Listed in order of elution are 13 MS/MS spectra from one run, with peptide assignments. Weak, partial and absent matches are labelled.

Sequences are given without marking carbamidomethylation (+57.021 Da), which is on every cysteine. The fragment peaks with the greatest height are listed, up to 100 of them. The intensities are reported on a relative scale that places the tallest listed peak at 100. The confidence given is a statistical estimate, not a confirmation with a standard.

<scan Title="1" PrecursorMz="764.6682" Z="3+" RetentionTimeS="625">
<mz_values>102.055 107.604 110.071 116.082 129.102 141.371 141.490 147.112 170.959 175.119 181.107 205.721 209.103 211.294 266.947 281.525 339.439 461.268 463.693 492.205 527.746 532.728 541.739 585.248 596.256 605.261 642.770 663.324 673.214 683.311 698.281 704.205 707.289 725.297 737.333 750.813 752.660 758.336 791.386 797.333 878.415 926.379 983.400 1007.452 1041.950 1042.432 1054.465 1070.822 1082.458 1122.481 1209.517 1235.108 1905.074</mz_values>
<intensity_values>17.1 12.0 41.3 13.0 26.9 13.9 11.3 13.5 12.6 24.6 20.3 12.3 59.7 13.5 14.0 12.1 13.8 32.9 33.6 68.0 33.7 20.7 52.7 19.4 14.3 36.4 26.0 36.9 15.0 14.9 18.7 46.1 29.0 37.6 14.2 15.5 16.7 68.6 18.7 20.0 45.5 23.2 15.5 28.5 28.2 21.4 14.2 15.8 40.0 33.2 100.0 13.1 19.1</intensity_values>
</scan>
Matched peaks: nothing assigned
Putative IDs: unidentified
Precursor neutral mass: 2290.983 Da

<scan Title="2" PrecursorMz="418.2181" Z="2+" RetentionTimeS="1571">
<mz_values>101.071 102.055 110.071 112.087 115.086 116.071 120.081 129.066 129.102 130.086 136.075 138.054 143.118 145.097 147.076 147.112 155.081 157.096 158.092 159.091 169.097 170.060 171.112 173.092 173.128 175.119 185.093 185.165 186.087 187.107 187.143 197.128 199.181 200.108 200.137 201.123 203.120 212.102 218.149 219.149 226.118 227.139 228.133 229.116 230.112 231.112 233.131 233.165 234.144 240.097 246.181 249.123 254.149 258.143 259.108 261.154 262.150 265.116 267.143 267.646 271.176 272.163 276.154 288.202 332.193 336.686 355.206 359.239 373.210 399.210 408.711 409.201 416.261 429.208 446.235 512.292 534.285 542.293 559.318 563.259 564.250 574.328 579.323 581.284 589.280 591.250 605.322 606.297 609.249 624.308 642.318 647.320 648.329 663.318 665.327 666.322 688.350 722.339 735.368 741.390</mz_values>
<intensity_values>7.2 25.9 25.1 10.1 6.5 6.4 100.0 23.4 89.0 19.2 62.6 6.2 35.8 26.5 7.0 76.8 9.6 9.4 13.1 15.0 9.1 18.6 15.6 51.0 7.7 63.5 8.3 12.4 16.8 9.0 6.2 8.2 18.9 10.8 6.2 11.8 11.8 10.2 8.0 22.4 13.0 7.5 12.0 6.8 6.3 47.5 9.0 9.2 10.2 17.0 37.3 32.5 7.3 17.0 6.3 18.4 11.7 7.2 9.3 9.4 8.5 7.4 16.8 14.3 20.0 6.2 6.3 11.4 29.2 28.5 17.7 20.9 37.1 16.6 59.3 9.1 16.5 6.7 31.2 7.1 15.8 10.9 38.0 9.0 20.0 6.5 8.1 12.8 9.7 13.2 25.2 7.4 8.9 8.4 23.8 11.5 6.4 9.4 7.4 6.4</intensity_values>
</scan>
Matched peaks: nothing assigned
Putative IDs: not identified
Precursor neutral mass: 834.422 Da

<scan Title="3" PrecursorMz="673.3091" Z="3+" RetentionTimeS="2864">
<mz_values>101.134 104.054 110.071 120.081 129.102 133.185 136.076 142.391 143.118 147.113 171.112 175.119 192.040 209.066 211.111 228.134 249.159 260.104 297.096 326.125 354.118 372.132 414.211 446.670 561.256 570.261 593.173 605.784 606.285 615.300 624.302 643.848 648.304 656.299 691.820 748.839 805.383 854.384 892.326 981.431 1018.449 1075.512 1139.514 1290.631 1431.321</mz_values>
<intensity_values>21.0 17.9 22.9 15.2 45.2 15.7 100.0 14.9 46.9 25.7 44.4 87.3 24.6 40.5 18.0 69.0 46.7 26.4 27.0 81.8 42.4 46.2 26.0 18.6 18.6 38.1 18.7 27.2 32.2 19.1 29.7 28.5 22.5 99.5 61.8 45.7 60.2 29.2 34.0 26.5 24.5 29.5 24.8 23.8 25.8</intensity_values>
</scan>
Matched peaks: nothing assigned
Putative IDs: unidentified
Precursor neutral mass: 2016.905 Da

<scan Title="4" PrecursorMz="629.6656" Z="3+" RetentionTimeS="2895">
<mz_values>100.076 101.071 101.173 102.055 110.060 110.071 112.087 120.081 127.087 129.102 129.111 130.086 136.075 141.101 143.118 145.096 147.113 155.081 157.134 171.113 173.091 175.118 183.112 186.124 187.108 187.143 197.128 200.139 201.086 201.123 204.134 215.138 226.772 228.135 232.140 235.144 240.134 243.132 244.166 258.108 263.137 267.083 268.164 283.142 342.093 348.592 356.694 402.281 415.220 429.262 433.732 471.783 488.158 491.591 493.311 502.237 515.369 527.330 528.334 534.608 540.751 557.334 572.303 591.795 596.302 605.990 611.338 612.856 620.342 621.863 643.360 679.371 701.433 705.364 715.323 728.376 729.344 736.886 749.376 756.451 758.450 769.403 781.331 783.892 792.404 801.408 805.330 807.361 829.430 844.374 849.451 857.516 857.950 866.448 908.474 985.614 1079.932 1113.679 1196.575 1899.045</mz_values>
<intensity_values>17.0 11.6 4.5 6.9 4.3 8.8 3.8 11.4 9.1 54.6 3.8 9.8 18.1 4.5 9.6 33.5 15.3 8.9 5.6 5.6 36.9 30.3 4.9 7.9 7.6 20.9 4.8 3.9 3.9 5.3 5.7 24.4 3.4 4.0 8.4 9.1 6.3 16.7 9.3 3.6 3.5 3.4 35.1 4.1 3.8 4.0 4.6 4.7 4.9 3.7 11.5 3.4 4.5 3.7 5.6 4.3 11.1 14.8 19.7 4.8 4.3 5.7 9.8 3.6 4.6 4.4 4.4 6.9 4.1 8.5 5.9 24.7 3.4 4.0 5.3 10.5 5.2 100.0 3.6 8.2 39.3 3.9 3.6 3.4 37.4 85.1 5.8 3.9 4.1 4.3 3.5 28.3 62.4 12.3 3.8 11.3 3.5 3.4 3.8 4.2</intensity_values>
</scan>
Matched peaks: nothing assigned
Putative IDs: no peptide assigned
Precursor neutral mass: 1885.975 Da

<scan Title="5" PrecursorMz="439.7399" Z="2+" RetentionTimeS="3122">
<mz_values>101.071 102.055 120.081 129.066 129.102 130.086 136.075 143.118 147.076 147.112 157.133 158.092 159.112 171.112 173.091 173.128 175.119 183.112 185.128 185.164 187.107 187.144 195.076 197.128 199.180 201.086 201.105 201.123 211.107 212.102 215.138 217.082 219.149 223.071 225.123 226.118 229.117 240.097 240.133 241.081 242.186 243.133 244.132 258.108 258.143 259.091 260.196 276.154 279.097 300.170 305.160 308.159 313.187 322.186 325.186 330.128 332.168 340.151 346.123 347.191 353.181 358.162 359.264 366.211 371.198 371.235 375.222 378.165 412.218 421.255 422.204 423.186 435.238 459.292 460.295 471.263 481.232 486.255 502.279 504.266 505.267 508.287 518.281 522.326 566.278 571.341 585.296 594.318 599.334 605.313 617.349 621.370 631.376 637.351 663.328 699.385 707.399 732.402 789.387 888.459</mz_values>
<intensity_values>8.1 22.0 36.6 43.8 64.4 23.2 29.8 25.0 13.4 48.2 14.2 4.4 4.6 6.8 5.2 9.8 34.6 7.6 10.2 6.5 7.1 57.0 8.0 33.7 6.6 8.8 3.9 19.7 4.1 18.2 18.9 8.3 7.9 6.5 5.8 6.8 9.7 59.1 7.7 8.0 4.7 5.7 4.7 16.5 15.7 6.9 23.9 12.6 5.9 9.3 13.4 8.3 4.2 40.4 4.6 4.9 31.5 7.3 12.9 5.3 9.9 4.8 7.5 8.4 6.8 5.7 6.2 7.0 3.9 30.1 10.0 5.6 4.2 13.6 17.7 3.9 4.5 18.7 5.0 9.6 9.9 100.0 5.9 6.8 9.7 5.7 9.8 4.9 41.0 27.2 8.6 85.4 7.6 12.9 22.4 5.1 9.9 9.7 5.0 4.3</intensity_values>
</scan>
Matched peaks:
101.071	immonium Q
102.055	a1
120.081	immonium F
158.092	y1-NH3
175.119	y1
240.097	b2-H2O
241.081	b2-NH3
258.108	b2
305.160	y2-NH3
322.186	y2
353.181	b3-H2O
366.211	y6-H2O++
375.222	y6++
421.255	y3
508.287	y4
621.370	y5
732.402	y6-NH3
Putative IDs:
- EQLSVFR (probable, 95%)
Matched intensity: 32%
Backbone bonds with an ion: 6 of 6
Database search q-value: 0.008
Precursor neutral mass: 877.465 Da

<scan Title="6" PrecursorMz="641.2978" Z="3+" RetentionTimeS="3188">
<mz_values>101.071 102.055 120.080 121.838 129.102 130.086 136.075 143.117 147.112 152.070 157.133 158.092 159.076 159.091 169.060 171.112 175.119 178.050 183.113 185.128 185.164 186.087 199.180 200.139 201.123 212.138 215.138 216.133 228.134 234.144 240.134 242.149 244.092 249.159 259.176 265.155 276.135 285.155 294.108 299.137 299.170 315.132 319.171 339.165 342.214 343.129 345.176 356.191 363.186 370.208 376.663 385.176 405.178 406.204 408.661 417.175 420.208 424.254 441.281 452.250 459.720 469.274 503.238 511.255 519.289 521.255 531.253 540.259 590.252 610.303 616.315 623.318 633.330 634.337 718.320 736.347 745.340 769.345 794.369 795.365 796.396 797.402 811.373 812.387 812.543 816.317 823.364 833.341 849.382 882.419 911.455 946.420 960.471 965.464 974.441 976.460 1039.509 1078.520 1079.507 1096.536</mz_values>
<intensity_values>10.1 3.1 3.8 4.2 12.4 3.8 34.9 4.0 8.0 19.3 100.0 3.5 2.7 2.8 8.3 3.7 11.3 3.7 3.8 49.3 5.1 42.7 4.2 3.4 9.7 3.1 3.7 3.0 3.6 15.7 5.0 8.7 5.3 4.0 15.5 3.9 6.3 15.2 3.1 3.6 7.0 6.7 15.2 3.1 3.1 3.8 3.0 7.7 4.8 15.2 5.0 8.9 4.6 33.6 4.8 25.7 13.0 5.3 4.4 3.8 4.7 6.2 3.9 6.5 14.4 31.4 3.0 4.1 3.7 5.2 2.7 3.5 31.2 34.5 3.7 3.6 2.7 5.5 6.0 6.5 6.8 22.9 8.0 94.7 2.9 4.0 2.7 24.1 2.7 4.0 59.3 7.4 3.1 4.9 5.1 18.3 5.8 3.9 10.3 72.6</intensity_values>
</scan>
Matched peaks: nothing assigned
Putative IDs: no confident match
Precursor neutral mass: 1920.872 Da

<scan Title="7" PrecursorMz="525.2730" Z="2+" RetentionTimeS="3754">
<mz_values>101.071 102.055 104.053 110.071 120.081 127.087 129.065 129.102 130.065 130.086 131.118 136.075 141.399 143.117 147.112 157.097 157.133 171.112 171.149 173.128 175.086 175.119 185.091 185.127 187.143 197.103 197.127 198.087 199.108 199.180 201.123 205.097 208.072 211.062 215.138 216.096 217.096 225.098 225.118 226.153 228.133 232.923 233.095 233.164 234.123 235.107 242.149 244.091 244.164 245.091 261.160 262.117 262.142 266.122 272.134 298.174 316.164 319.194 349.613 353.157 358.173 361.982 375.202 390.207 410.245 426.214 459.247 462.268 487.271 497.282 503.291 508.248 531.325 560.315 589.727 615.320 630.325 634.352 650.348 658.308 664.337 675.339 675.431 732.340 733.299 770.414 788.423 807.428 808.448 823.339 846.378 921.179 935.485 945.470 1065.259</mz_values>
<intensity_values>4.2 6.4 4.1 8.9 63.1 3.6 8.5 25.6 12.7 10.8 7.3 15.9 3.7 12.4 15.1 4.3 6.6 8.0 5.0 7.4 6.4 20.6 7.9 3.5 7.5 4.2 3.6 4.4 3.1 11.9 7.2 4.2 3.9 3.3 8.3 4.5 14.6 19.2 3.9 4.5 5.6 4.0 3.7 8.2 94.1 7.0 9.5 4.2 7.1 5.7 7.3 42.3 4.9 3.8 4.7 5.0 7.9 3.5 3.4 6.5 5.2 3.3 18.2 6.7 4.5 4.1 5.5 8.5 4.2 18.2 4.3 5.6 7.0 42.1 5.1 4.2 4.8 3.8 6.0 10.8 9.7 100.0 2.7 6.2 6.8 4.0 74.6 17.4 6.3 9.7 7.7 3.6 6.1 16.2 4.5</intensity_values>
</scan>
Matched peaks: nothing assigned
Putative IDs: no confident match
Precursor neutral mass: 1048.531 Da

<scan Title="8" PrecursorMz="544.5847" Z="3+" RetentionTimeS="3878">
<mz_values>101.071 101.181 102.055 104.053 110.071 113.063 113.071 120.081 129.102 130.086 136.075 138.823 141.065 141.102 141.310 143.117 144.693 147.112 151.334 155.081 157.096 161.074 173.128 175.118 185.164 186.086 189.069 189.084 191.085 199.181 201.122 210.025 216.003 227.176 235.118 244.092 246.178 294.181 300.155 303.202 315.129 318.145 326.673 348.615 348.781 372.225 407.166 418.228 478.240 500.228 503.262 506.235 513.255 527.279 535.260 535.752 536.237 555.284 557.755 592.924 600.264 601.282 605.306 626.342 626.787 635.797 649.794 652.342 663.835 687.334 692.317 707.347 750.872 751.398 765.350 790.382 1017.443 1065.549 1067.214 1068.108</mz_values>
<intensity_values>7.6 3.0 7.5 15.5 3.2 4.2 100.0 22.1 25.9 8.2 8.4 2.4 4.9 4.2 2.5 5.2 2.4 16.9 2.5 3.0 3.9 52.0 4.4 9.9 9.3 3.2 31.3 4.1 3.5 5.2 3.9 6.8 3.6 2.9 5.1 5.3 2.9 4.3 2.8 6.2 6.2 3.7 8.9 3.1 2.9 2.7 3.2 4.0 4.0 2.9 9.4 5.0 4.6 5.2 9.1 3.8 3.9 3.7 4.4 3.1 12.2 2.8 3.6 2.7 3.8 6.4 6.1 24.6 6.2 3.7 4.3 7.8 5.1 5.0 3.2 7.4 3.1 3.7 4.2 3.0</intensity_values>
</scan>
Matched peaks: nothing assigned
Putative IDs: not identified
Precursor neutral mass: 1630.732 Da

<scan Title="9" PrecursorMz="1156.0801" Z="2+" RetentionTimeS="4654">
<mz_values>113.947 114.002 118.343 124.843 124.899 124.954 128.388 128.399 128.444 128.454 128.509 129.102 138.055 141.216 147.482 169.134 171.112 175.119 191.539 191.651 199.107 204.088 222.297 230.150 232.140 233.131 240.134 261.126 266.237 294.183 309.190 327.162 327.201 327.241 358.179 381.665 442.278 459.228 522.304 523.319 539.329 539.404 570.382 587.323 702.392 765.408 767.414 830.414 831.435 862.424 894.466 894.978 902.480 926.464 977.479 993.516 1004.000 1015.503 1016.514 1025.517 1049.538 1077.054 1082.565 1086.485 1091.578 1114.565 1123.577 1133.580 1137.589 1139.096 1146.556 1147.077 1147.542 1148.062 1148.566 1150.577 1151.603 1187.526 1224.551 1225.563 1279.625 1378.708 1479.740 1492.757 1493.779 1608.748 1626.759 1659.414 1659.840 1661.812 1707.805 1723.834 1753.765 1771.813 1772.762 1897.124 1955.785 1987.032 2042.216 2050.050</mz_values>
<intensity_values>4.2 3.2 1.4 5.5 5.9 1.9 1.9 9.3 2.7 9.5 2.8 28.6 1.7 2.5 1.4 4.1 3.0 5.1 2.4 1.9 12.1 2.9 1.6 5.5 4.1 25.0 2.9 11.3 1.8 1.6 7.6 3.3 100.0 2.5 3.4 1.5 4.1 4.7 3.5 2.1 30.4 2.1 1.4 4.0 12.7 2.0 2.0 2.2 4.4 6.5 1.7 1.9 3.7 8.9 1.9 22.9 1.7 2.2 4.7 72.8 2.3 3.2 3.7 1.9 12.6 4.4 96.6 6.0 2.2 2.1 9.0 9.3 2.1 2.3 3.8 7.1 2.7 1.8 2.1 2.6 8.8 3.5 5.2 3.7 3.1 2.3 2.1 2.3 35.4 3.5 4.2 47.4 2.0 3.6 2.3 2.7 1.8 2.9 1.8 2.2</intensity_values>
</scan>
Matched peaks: nothing assigned
Putative IDs: unassigned
Precursor neutral mass: 2310.146 Da

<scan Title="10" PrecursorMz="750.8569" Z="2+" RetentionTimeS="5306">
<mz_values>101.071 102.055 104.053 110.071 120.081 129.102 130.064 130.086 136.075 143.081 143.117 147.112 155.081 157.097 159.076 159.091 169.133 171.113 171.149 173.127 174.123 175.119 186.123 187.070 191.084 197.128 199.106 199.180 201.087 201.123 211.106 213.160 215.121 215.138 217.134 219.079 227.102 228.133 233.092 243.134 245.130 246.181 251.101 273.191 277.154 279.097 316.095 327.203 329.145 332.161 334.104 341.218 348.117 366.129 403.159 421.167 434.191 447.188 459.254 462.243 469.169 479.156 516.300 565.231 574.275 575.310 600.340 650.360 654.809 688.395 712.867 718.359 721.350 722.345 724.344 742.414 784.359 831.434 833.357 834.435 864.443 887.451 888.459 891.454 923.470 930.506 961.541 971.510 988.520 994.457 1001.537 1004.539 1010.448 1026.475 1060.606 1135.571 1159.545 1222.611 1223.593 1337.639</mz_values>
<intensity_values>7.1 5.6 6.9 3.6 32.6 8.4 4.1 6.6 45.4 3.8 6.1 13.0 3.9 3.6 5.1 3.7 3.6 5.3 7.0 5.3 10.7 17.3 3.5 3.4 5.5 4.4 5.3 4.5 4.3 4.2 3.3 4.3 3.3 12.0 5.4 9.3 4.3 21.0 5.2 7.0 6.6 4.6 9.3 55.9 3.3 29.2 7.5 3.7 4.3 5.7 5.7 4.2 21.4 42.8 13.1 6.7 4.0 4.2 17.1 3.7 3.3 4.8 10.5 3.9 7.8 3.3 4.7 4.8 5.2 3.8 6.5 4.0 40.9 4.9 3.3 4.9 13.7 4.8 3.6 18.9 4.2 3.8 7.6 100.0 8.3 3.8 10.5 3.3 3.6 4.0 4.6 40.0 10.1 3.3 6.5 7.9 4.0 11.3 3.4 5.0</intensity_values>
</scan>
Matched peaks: nothing assigned
Putative IDs: no reliable match
Precursor neutral mass: 1499.699 Da

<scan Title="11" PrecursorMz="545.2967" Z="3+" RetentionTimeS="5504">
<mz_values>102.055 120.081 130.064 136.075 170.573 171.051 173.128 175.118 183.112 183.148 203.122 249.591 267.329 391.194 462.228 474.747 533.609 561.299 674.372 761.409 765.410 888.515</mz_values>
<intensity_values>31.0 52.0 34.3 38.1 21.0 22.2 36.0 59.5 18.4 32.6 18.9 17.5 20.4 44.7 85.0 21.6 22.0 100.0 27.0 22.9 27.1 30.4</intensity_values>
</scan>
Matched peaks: nothing assigned
Putative IDs: none found
Precursor neutral mass: 1632.868 Da

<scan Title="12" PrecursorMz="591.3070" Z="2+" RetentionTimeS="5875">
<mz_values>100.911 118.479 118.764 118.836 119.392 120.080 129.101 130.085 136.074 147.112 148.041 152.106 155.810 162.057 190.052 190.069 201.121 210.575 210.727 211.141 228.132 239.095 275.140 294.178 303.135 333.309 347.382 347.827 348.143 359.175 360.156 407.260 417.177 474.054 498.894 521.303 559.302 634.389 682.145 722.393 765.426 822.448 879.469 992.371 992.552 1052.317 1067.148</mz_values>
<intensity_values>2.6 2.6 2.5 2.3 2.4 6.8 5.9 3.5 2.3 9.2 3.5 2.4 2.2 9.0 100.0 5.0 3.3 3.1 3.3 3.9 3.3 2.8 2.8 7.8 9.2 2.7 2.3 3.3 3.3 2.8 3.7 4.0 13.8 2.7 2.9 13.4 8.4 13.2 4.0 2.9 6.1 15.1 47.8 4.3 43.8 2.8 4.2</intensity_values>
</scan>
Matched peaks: nothing assigned
Putative IDs: no reliable match
Precursor neutral mass: 1180.599 Da

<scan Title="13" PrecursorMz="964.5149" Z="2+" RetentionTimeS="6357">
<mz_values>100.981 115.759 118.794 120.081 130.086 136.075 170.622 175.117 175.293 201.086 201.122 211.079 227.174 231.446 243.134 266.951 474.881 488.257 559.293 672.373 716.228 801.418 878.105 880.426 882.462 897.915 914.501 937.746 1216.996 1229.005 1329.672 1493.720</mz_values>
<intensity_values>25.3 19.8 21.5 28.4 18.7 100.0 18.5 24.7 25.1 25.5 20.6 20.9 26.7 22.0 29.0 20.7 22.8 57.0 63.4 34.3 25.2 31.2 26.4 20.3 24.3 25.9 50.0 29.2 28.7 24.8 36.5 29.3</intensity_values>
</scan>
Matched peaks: nothing assigned
Putative IDs: no peptide assigned
Precursor neutral mass: 1927.015 Da

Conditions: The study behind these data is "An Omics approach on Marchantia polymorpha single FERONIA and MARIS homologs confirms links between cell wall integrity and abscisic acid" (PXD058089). Sample origin: Marchantia polymorpha. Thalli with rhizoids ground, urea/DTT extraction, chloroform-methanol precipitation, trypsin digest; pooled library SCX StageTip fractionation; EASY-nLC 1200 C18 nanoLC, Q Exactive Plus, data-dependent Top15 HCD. Sample conditions: run type: fraction series; material: thallus with rhizoids; pooled conditions: Tak-1, Tak-2, Mpfer-1, Mpmri-1; extract: strong cation exchange fractionation; fraction: SCX fraction 7. Protease used: trypsin. Instrument and fragmentation method: Q Exactive Plus, HCD.